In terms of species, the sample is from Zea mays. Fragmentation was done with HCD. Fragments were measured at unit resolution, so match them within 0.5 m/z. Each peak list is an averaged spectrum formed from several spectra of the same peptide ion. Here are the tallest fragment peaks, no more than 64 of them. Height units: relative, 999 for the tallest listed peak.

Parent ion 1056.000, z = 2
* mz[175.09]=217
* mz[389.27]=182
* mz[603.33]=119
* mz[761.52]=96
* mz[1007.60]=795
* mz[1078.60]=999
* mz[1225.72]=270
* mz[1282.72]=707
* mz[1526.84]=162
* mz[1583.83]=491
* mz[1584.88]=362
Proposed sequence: LLDWGEDGFASETETATLR, probability 90%
Mods: none; Elemental formula: C92H139N23O34; Matched intensity: 95%
What each peak is: y1 (175.09) | y3 (389.27) | y9 (1007.60) | y10 (1078.60) | y11 (1225.72) | y12 (1282.72) | y14 (1526.84) | y15 (1583.83) | y15 isotope (1584.88)